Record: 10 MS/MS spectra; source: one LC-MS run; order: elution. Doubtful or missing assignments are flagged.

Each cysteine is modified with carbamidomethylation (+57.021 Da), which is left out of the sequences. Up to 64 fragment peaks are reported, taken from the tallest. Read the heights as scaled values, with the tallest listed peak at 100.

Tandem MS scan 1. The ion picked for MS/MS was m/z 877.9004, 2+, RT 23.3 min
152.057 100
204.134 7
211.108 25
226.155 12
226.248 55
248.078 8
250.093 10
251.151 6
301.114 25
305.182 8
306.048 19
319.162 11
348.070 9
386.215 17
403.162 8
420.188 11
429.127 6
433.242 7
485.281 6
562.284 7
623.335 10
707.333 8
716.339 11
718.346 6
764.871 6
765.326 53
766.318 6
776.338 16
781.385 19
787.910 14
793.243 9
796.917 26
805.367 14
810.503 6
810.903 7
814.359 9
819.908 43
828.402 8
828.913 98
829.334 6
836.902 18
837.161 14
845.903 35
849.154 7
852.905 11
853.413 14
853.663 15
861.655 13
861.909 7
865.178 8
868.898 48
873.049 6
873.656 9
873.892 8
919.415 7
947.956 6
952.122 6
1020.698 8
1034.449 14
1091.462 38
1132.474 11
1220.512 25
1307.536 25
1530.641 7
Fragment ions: 204.13 (y2) | 319.16 (y3) | 781.39 (y7) | 1132.47 (y10) | 765.33 (y13++) | 226.16 (b2) | 623.34 (b5) | 776.34 (b13++) | 716.34 (y13-H3PO4++) | 764.87 (y14-H3PO4++) | 828.91 (prec-H3PO4++) | 845.90 (prec-CH4SO++) | 868.90 (prec-H2O++)
Top hit: KPHLM(ox)PSS(ph)PEHVDGK
Certainty: 45%
Next best: KPHLM(ox)PS(ph)SPEHVDGK 40%

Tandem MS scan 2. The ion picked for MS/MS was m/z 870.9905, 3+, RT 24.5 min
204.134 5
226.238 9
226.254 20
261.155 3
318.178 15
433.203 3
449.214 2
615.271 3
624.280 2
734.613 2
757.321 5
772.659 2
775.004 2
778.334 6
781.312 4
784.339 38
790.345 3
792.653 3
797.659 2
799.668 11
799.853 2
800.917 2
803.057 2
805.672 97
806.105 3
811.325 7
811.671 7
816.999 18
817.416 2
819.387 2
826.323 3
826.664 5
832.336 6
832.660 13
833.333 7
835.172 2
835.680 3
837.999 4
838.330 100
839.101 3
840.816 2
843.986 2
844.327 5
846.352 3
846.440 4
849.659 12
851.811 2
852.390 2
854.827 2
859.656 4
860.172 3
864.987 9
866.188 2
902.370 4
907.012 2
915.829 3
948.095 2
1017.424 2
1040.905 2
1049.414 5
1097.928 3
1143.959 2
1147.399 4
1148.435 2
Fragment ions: 204.13 (y2) | 261.16 (y3) | 318.18 (y4) | 433.20 (y5) | 781.31 (y8) | 757.32 (y14++) | 840.82 (y15++) | 449.21 (b3) | 915.83 (b14++) | 1147.40 (b18++) | 1040.91 (b17-H3PO4++) | 838.33 (prec-H3PO4+++) | 849.66 (prec-CH4SO+++) | 864.99 (prec-H2O+++)
Top hit: RYES(ph)NNSS(ph)GNREFESNM(ox)DGGGK
Certainty: 45%
Next best: RYESNNS(ph)S(ph)GNREFESNM(ox)DGGGK 20%; RYES(ph)NNS(ph)SGNREFESNM(ox)DGGGK 10%; RYES(ph)NNSSGNREFES(ph)NM(ox)DGGGK 5%

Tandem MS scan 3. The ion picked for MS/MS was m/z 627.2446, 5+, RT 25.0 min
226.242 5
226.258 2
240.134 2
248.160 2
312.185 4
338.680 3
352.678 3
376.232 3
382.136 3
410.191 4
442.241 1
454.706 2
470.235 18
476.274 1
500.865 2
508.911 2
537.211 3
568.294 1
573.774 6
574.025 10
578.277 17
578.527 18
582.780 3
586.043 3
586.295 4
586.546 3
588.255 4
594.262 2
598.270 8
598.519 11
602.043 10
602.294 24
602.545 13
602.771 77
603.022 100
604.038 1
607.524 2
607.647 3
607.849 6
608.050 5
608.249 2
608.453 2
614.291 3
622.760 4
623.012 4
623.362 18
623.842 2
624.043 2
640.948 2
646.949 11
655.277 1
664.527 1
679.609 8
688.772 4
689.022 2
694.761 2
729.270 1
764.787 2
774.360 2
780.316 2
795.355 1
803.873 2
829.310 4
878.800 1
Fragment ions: 248.16 (y2) | 454.71 (y7++) | 574.03 (y24^5) | 382.14 (b3) | 537.21 (b9++) | 655.28 (b11++) | 607.65 (prec-H3PO4^5) | 623.84 (prec-NH3^5) | 607.85 (prec-H3PO4^5 13C) | 608.05 (prec-H3PO4^5 13C2) | 608.25 (prec-H3PO4^5 13C3) | 624.04 (prec-NH3^5 13C)
Top hit: HEDFKDDADVHESQSSS(ph)DDHHCPETK
Certainty: 15%
Next best: HEDFKDDADVHESQSS(ph)SDDHHCPETK 15%; HEDFKDDADVHESQS(ph)SSDDHHCPETK 15%; HEDFKDDADVHES(ph)QSSSDDHHCPETK 10%

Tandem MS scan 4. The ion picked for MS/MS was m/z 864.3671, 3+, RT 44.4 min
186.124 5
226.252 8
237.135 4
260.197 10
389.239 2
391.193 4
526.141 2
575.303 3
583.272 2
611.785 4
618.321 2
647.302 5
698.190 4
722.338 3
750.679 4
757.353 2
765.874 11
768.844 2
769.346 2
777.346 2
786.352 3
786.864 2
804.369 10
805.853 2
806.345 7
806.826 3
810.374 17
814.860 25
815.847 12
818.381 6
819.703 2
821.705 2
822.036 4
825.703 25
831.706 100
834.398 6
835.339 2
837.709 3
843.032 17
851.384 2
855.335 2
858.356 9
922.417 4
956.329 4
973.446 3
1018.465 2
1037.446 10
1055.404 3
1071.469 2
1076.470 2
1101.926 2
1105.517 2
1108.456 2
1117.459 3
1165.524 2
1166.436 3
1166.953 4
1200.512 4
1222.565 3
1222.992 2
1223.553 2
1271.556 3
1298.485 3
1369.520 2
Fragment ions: 260.20 (y2) | 389.24 (y3) | 575.30 (y5) | 722.34 (y6) | 851.38 (y7) | 922.42 (y8) | 1037.45 (y9) | 583.27 (y10++) | 1222.57 (y11) | 611.79 (y11++) | 647.30 (y12++) | 768.84 (y15++) | 818.38 (y16++) | 1018.47 (y19++) | 750.68 (y21+++) | 956.33 (b8) | 1055.40 (b9) | 1298.49 (b12) | 1369.52 (b13) | 835.34 (b16++) | 1101.93 (b21++) | 1222.99 (b23++) | 973.45 (y9-CH4SO) | 1071.47 (b11-H3PO4) | 1200.51 (b12-H3PO4) | 1271.56 (b13-H3PO4) | 786.35 (b16-H3PO4++) | 1117.46 (b22-H3PO4++) | 831.71 (prec-H3PO4+++) | 843.03 (prec-CH4SO+++) | 858.36 (prec-H2O+++) | 186.12 (GK internal) | 769.35 (y15++ 13C)
Top hit: SS(ph)SVDREDVGGEAGKDAEM(ox)GEELK
Certainty: 40%
Next best: S(ph)SSVDREDVGGEAGKDAEM(ox)GEELK 30%; SSS(ph)VDREDVGGEAGKDAEM(ox)GEELK 25%

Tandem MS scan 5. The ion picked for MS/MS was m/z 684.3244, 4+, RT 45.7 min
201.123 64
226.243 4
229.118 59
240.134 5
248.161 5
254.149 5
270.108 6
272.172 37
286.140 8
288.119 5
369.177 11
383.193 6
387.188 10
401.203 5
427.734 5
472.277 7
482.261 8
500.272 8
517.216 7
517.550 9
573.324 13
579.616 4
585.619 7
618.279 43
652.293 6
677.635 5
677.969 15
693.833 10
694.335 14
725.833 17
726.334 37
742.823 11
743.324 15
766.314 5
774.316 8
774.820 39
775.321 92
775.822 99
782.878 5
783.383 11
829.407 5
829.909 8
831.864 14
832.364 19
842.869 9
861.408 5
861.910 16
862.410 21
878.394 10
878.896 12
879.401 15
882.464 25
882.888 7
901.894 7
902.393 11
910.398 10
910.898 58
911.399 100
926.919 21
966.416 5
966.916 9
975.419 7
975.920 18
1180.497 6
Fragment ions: 248.16 (y2) | 573.32 (y5) | 742.82 (y13++) | 842.87 (y15++) | 878.39 (y16++) | 926.92 (y17++) | 618.28 (y17+++) | 229.12 (b2) | 783.38 (b7) | 882.46 (b8) | 862.41 (b16++) | 693.83 (y13-H3PO4++) | 829.41 (y16-H3PO4++) | 694.34 (b6-H2O) | 383.19 (b7-H2O++) | 201.12 (a2) | 240.13 (PAA internal) | 369.18 (PAAE internal) | 387.19 (EEK internal) | 743.32 (y13++ 13C) | 829.91 (y16-H3PO4++ 13C) | 878.90 (y16++ 13C) | 879.40 (y16++ 13C2)
Top hit: VEEEKPAVPAAEEEKSS(ph)EAAPVETK
Certainty: 55%
Next best: VEEEKPAVPAAEEEKS(ph)SEAAPVETK 35%

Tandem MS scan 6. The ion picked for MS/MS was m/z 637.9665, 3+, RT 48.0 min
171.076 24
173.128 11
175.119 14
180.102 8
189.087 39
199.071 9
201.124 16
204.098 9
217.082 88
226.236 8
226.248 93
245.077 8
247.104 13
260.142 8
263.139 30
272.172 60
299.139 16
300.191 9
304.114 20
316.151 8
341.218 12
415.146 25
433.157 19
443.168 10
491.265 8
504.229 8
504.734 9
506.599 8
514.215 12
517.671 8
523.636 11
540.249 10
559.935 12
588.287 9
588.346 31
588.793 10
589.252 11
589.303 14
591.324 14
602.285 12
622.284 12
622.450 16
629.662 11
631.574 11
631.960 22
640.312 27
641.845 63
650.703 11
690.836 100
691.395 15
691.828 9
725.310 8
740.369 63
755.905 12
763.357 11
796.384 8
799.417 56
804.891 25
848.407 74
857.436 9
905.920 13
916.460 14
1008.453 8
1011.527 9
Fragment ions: 175.12 (y1) | 272.17 (y2) | 763.36 (y6) | 1008.45 (y9) | 504.73 (y9++) | 540.25 (y10++) | 640.31 (y12++) | 690.84 (y13++) | 740.37 (y14++) | 804.89 (y15++) | 848.41 (y16++) | 905.92 (y17++) | 217.08 (b2) | 304.11 (b3) | 433.16 (b4) | 491.27 (y10-H3PO4++) | 588.29 (y11-NH3++) | 591.32 (y12-H3PO4++) | 641.85 (y13-H3PO4++) | 755.91 (y15-H3PO4++) | 796.38 (y15-NH3++) | 799.42 (y16-H3PO4++) | 199.07 (b2-H2O) | 415.15 (b4-H2O) | 514.22 (b5-H2O) | 189.09 (a2) | 631.96 (prec-H2O+++) | 173.13 (VT-CO internal) | 201.12 (VT internal) | 316.15 (SEV internal) | 589.25 (PARS(ph)P internal) | 588.79 (y11-NH3++ 13C)
Top hit: TDSEVTSLAASSPARS(ph)PR
Certainty: 85%
Next best: TDSEVTSLAASS(ph)PARSPR 10%
Modified residues: phosphorylation on S16 | Molecular formula: C74H127N24O33P | Error: +2.2 ppm | Cleavages seen: 11 of 17

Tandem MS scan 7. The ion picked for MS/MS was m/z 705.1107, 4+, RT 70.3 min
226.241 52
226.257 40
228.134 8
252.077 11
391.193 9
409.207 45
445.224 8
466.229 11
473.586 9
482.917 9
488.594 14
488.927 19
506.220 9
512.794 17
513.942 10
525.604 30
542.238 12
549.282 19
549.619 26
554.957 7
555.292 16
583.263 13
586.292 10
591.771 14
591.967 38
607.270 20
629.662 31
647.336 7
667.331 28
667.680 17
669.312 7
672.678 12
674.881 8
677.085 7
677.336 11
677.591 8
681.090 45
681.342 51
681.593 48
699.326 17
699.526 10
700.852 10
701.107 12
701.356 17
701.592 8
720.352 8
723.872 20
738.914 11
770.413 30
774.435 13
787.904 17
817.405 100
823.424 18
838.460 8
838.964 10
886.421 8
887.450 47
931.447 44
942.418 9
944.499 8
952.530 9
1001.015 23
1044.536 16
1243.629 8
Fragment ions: 391.19 (y3) | 506.22 (y4) | 607.27 (y5) | 720.35 (y6) | 817.41 (y7) | 409.21 (y7++) | 931.45 (y8) | 466.23 (y8++) | 1044.54 (y9) | 1243.63 (y11) | 667.33 (b11++) | 445.22 (b11+++) | 723.87 (b12++) | 482.92 (b12+++) | 787.90 (b13++) | 525.60 (b13+++) | 823.42 (b14++) | 549.28 (b14+++) | 887.45 (b15++) | 591.97 (b15+++) | 629.66 (b16+++) | 1001.02 (b17++) | 667.68 (b17+++) | 677.34 (y12-H2O++) | 512.79 (b9-H3PO4++) | 674.88 (b12-H3PO4++) | 738.91 (b13-H3PO4++) | 774.44 (b14-H3PO4++) | 838.46 (b15-H3PO4++) | 700.85 (prec-NH3++++) | 228.13 (NL internal) | 549.62 (b14+++ 13C) | 701.11 (prec-NH3++++ 13C) | 701.36 (prec-NH3++++ 13C2) | 838.96 (b15-H3PO4++ 13C)
Top hit: RKPVHS(ph)HSLPNLQAQLNPLTDSER
Certainty: 50%
Next best: RKPVHSHS(ph)LPNLQAQLNPLTDSER 45%

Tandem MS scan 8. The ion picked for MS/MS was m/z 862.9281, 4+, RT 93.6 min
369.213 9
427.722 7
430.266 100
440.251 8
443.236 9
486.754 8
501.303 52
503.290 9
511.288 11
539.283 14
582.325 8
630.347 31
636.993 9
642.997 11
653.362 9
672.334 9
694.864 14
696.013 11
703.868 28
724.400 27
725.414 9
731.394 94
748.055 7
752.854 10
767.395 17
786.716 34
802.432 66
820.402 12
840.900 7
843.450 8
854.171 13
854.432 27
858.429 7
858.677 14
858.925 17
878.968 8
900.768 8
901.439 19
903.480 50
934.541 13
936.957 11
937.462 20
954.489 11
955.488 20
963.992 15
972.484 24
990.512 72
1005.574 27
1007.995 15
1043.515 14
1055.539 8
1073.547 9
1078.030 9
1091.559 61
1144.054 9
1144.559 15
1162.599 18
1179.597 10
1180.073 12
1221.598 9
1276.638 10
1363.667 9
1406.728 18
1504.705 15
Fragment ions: 430.27 (y4) | 501.30 (y5) | 630.35 (y6) | 731.39 (y7) | 802.43 (y8) | 903.48 (y9) | 990.51 (y10) | 1091.56 (y11) | 1162.60 (y12) | 1276.64 (y13) | 1363.67 (y14) | 653.36 (b6) | 724.40 (b7) | 934.54 (b9) | 1005.57 (b10) | 503.29 (b10++) | 1504.71 (b15) | 752.85 (b15++) | 901.44 (b18++) | 936.96 (b19++) | 972.48 (b20++) | 1008.00 (b21++) | 1043.52 (b22++) | 1144.05 (b24++) | 443.24 (y9-H2O++) | 486.75 (y10-H2O++) | 1073.55 (y11-H2O) | 963.99 (y21-H2O++) | 1406.73 (b15-H3PO4) | 703.87 (b15-H3PO4++) | 1078.03 (b23-H2O++) | 858.43 (prec-H2O++++) | 858.68 (prec-NH3++++) | 369.21 (PLAS internal) | 440.25 (PSLAA internal) | 511.29 (PSLAAA internal) | 539.28 (PLEQA internal) | 858.93 (prec-NH3++++ 13C) | 937.46 (b19++ 13C) | 1144.56 (b24++ 13C)
Top hit: GKPLEQAPLASSS(ph)SAPSLAAAASNATSTATEAPSVK
Certainty: 35%
Next best: GKPLEQAPLAS(ph)SSSAPSLAAAASNATSTATEAPSVK 25%; GKPLEQAPLASS(ph)SSAPSLAAAASNATSTATEAPSVK 25%; GKPLEQAPLASSSS(ph)APSLAAAASNATSTATEAPSVK 10%

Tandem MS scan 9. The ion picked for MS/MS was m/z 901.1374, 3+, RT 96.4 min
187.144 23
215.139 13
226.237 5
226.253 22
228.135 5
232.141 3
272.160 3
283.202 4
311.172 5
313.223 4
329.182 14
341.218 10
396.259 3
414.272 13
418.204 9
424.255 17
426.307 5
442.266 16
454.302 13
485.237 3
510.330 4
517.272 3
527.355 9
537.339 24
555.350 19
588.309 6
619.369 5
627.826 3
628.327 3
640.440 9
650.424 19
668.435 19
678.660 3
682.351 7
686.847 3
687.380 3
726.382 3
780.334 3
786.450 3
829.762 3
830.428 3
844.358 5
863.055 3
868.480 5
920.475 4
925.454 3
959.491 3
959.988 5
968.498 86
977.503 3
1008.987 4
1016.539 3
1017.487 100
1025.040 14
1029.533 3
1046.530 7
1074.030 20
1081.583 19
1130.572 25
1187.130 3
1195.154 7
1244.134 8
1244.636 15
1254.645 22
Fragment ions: 232.14 (y2) | 418.20 (y4) | 517.27 (y5) | 588.31 (y6) | 687.38 (y7) | 786.45 (y8) | 1029.53 (y11) | 1254.65 (y13) | 627.83 (y13++) | 1017.49 (y20++) | 1074.03 (y21++) | 1130.57 (y22++) | 1244.13 (y25++) | 829.76 (y25+++) | 215.14 (b2) | 272.16 (b3) | 329.18 (b4) | 442.27 (b5) | 555.35 (b6) | 668.44 (b7) | 726.38 (y15-H3PO4++) | 968.50 (y20-H3PO4++) | 1025.04 (y21-H3PO4++) | 1081.58 (y22-H3PO4++) | 1195.15 (y25-H3PO4++) | 311.17 (b4-H2O) | 424.26 (b5-H2O) | 537.34 (b6-H2O) | 650.42 (b7-H2O) | 187.14 (a2) | 414.27 (a5) | 527.36 (a6) | 640.44 (a7) | 868.48 (prec-H3PO4+++) | 228.14 (LGG internal) | 341.22 (LGGI internal) | 485.24 (PSTAQ internal) | 628.33 (y13++ 13C) | 1244.64 (y25++ 13C)
Top hit: TLGGILLPSTAQS(ph)KPQGGEVVAVGEGR
Certainty: 90%
Modified residues: phosphorylation on S13 | Molecular formula: C113H194N33O41P | Error: +2.1 ppm | Cleavages seen: 14 of 26

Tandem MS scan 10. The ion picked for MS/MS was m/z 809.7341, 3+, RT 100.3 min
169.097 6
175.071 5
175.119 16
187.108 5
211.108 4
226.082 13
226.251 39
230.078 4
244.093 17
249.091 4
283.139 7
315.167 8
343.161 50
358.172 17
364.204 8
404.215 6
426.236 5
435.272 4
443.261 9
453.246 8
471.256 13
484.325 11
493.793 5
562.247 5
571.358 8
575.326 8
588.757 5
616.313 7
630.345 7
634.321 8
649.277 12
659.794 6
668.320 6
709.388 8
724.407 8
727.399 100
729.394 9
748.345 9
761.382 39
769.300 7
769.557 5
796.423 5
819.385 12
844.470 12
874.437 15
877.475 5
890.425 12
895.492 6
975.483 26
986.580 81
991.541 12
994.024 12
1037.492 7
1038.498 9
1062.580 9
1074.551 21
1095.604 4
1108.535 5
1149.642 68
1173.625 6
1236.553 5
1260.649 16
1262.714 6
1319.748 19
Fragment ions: 630.35 (y6) | 727.40 (y7) | 364.20 (y7++) | 874.44 (y8) | 975.48 (y9) | 1074.55 (y10) | 1173.63 (y11) | 1260.65 (y12) | 994.02 (y20++) | 175.07 (b2) | 709.39 (y7-H2O) | 244.09 (b3-H3PO4) | 343.16 (b4-H3PO4) | 1236.55 (b13-H2O) | 426.24 (PASGL internal)
Top hit: SSS(ph)VPASGLTTVSVVTM(ox)PPGLSEK
Certainty: 55%
Next best: S(ph)SSVPASGLTTVSVVTM(ox)PPGLSEK 10%; SSSVPAS(ph)GLTTVSVVTM(ox)PPGLSEK 5%; SS(ph)SVPASGLTTVSVVTM(ox)PPGLSEK 5%

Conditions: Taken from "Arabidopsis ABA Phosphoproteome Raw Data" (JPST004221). The specimen is from Arabidopsis thaliana. The sample: strain: Col-0; genotype: wild type; material: shoot; treatment: abscisic acid (ABA); dose: 50 µM; time: 90 min; extract: phosphopeptide enrichment (HAMMOC). Protease: trypsin. Tandem mass spectra were obtained on Q Exactive by means of HCD fragmentation.